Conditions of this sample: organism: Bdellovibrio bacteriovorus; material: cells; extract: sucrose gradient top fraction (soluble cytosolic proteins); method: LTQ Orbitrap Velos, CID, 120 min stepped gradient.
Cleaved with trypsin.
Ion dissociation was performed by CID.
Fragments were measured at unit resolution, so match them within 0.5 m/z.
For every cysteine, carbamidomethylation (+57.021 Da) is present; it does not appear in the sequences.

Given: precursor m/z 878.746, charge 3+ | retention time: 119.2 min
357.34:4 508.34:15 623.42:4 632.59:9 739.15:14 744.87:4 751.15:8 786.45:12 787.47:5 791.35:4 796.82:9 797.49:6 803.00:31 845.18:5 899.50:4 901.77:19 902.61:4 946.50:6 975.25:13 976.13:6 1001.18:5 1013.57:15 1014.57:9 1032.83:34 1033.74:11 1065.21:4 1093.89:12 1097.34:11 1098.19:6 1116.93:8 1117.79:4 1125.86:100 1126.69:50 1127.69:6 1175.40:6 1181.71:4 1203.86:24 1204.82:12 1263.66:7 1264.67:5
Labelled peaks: 357.34 is a4, 508.34 is y4, 623.42 is y5, 632.59 is y10++, 739.15 is y12++, 751.15 is y19+++, 786.45 is y6, 796.82 is y13++ or y21-H2O+++, 845.18 is y14++, 899.50 is y7, 901.77 is y15++, 946.50 is b9, 975.25 is y16++, 1013.57 is y8, 1014.57 is y8 isotope, 1032.83 is y17++, 1097.34 is y18++, 1125.86 is y19++, 1175.40 is y20++, 1203.86 is y21++, 1263.66 is y10, 1264.67 is y10 isotope
Best hit: VEGVGEDM[Oxidation]LPDNVHLNIYDGFER
Estimated confidence: near certain
Modifications: oxidation on M8; Chemical formula: C114H172N30O40S; Monoisotopic mass: 2633.2068 Da; Explained intensity: 64%; Backbone bonds with an ion: 15 of 22; Protein: Cystathionine beta-synthase (Bd3796, Q6MGX3); Residues: 230-252; Species: Bdellovibrio bacteriovorus; Precursor neutral mass: 2633.216 Da; Order not shown by the fragments: V1-E2, P10-D11, N12-V13, H14-L15, G20-R23